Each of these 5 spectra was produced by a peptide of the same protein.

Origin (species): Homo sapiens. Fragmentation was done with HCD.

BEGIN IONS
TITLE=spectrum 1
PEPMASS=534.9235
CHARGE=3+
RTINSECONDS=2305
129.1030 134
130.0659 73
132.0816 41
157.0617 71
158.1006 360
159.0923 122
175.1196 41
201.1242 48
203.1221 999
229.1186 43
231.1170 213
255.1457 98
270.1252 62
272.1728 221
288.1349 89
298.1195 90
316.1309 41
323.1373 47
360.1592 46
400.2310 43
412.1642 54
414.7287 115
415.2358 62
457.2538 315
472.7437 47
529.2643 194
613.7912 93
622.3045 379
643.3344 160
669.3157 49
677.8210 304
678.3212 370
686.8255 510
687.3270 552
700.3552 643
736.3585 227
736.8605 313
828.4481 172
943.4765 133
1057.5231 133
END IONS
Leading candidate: MVEWNDKGWGQPR (0.99)
Interpreted peaks: 159.0923 imm(W), 175.1196 y1, 201.1242 internal VE-CO, 203.1221 a2, 229.1186 internal VE, 231.1170 b2, 255.1457 y2-NH3, 272.1728 y2, 288.1349 internal EW-CO, 298.1195 internal EW-H2O, 316.1309 internal EW, 360.1592 b3, 400.2310 y3, 414.7287 y7²⁺, 457.2538 y4, 529.2643 y9²⁺, 613.7912 y10-NH3²⁺, 622.3045 y10²⁺, 643.3344 y5, 677.8210 y11-H2O²⁺, 678.3212 y11-H2O²⁺ 13C, 686.8255 y11²⁺, 687.3270 y11²⁺ 13C, 700.3552 y6, 736.3585 y12²⁺, 736.8605 y12²⁺ 13C, 828.4481 y7, 943.4765 y8, 1057.5231 y9

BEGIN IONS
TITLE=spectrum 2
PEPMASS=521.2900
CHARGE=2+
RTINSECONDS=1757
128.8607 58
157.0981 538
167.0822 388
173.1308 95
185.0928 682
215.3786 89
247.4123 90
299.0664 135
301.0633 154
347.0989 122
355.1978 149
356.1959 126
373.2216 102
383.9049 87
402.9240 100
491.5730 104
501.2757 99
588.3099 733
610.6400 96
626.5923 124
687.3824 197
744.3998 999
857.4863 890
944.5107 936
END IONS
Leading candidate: PSLGVSQPTR (0.99)
Interpreted peaks: 157.0981 a2, 167.0822 b2-H2O, 185.0928 b2, 355.1978 b4, 356.1959 y3-NH3, 373.2216 y3, 501.2757 y4, 588.3099 y5, 687.3824 y6, 744.3998 y7, 857.4863 y8, 944.5107 y9

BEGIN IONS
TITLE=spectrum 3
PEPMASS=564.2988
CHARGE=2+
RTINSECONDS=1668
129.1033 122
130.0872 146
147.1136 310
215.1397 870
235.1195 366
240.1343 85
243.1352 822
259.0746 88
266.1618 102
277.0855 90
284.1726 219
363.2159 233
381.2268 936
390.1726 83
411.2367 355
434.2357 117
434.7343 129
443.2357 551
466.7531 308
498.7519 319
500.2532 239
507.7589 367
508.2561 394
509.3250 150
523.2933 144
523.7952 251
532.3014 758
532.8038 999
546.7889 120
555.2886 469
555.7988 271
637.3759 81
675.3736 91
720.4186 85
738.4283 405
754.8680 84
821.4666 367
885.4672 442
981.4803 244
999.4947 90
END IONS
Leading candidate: LEM[Oxidation]TQKPHK (0.99)
Interpreted peaks: 129.1033 y1-H2O, 130.0872 y1-NH3, 147.1136 y1, 215.1397 a2, 235.1195 internal PH, 243.1352 b2, 259.0746 internal EM[Oxidation]-H2O, 266.1618 y2-H2O, 277.0855 internal EM[Oxidation], 284.1726 y2, 363.2159 y3-H2O, 381.2268 y3, 390.1726 b3, 411.2367 y7-CH4SO²⁺, 434.2357 y7-H2O²⁺, 434.7343 y7-H2O²⁺ 13C, 443.2357 y7²⁺, 498.7519 y8-H2O²⁺, 507.7589 y8²⁺, 508.2561 y8²⁺ 13C, 509.3250 y4, 532.3014 precursor-CH4SO²⁺, 532.8038 precursor-CH4SO²⁺ 13C, 555.2886 precursor-H2O²⁺, 637.3759 y5, 720.4186 y6-H2O, 738.4283 y6, 821.4666 y7-CH4SO, 885.4672 y7, 981.4803 b8

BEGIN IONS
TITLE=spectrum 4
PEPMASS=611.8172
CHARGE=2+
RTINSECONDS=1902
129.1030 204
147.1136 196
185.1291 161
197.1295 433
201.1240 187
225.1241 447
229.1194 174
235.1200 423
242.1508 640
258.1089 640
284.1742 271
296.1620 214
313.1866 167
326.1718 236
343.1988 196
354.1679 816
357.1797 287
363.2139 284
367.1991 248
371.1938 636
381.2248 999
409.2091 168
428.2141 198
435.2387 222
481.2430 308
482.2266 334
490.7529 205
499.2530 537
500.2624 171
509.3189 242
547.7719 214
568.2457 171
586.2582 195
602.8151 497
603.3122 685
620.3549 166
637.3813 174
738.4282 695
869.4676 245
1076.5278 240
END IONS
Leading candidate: [Gln->pyro-Glu]-QLEMTQKPHK (0.99)
Interpreted peaks: 129.1030 y1-H2O, 147.1136 y1, 197.1295 a2, 225.1241 b2, 235.1200 internal PH, 284.1742 y2, 326.1718 a3, 354.1679 b3, 363.2139 y3-H2O, 381.2248 y3, 435.2387 y7²⁺, 490.7529 y8-H2O²⁺, 509.3189 y4, 568.2457 b5-H2O, 586.2582 b5, 602.8151 precursor-H2O²⁺, 603.3122 precursor-NH3²⁺, 620.3549 y5-NH3, 637.3813 y5, 738.4282 y6, 869.4676 y7, 1076.5278 b9

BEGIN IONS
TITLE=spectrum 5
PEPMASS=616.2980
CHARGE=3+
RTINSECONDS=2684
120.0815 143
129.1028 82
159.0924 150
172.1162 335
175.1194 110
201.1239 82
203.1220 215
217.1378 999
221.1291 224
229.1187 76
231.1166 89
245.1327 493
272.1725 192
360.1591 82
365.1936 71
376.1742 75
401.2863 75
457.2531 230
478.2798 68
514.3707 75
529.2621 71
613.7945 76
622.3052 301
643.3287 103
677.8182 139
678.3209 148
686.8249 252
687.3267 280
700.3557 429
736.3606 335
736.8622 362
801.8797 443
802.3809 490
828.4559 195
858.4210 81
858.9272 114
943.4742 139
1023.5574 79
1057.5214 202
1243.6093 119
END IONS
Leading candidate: MLMVEWNDKGWGQPR (0.99)
Interpreted peaks: 159.0924 imm(W), 175.1194 y1, 201.1239 internal VE-CO, 203.1220 internal MV-CO, 217.1378 a2, 229.1187 internal VE, 231.1166 internal MV, 245.1327 b2, 272.1725 y2, 360.1591 internal MVE, 376.1742 b3, 457.2531 y4, 529.2621 y9²⁺, 613.7945 y10-NH3²⁺, 622.3052 y10²⁺, 643.3287 y5, 677.8182 y11-H2O²⁺, 678.3209 y11-H2O²⁺ 13C, 686.8249 y11²⁺, 687.3267 y11²⁺ 13C, 700.3557 y6, 736.3606 y12²⁺, 736.8622 y12²⁺ 13C, 801.8797 y13²⁺, 802.3809 y13²⁺ 13C, 828.4559 y7, 858.4210 y14²⁺, 858.9272 y14²⁺ 13C, 943.4742 y8, 1057.5214 y9, 1243.6093 y10

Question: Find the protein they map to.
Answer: Branched-chain-amino-acid aminotransferase, mitochondrial (BCAT2, O15382).

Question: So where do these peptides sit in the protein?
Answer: QLEMTQKPHK (38-47), LEMTQKPHK (39-47), MLMVEWNDKGWGQPR (65-79), MVEWNDKGWGQPR (67-79), PSLGVSQPTR (178-187).

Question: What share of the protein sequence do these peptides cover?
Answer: 35 of 392 residues covered (9%).